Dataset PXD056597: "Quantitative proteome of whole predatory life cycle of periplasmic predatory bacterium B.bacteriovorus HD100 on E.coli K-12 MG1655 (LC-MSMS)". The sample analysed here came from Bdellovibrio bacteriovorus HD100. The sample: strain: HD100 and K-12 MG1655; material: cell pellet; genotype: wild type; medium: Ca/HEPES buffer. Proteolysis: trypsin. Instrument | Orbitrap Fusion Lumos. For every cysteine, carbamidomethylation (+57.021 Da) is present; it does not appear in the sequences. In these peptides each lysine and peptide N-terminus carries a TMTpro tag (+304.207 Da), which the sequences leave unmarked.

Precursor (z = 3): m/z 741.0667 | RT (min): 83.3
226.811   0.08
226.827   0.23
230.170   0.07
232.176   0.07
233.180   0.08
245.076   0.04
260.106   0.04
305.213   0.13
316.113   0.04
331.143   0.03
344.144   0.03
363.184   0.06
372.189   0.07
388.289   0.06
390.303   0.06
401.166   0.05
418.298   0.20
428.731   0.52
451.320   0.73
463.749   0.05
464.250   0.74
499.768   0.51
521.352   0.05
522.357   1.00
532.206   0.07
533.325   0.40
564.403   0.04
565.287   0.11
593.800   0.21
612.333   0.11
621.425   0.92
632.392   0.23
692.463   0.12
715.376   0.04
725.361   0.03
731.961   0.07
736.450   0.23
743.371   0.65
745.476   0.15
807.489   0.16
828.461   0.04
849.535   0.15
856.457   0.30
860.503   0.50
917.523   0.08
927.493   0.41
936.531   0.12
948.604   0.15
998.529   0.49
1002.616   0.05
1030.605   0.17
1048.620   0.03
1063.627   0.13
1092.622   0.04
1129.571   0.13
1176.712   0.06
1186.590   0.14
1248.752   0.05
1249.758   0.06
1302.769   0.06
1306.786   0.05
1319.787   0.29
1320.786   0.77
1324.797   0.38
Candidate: YGSMIAAMGVEDAVAK, 0.65; YGSMLAAMGVEDAVAK, 0.35
Leucine and isoleucine cannot be told apart here.
Measured neutral mass: 2220.178 Da
Fragment ions (top candidate): internal-ED (245.076), internal-AMG (260.106), tag ion (305.213), internal-EDA (316.113), internal-AAMG (331.143), internal-VED (344.144), internal-GVED (401.166), y1 (451.320), y2 (522.357), b3 (612.333), y3 (621.425), y4 (692.463), a4 (715.376), b4-H2O (725.361), b4 (743.371), y5 (807.489), a5 (828.461), b5 (856.457), b6 (927.493), y6 (936.531), b7 (998.529), y8 (1092.622), b8 (1129.571), b9 (1186.590)
Likely interfering peptide: LDVLDGLK (2+, m/z 740.96): b2 (533.325), y2 (564.403), b3 (632.392), y4 (736.450), b4 (745.476), y5 (849.535), b5 (860.503), b6 (917.523), y6 (948.604), b7 (1030.605), y7 (1063.627)